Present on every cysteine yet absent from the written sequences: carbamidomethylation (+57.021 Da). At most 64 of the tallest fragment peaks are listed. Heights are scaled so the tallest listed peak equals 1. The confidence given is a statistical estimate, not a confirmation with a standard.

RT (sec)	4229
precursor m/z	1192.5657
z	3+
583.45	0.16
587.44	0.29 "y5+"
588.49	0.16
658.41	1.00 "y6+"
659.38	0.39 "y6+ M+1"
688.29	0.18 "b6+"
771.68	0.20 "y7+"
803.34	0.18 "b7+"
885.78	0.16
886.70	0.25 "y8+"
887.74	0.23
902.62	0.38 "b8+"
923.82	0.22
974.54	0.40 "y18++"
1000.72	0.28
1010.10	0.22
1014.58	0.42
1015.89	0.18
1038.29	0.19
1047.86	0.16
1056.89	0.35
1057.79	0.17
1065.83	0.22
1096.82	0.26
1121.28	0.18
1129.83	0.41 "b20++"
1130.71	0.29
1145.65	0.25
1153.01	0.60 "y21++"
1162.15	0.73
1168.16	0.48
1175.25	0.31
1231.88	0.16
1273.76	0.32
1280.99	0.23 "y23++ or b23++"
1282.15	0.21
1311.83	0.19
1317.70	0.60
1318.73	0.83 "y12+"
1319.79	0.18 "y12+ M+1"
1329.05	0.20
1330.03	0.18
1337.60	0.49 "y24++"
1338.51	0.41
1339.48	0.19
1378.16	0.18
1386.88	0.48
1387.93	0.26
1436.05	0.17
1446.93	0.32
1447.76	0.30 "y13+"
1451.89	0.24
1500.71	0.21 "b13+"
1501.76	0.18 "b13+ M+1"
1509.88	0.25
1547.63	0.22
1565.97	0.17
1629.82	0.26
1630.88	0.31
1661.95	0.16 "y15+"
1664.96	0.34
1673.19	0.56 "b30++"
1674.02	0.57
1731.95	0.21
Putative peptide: MSDLLQDVNQQLDQTANTLESTDQ[+0.9840]DIANQIRG
Confidence: very low
Alternative assignments: MSDLLQDVNQQLDQTAN[+0.9840]TLESTDQDIANQIRG (very low); MSDLLQDVNQQLDQTANTLESTDQDIAN[+0.9840]QIRG (very low); MSDLLQDVNQQLDQTANTLESTDQDIANQ[+0.9840]IRG (very low)
Measured neutral mass: 3574.675 Da

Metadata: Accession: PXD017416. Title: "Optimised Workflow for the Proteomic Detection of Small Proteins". Derived from Bacillus subtilis subsp. subtilis str. 168. Experimental condition: strain: 168 trp+; material: cells (intracellular proteins); extract: Lys-C digest; method: LTQ Orbitrap Elite, CID. The experiment used CID for fragmentation. The fragment scans are low resolution (about ±0.5 m/z).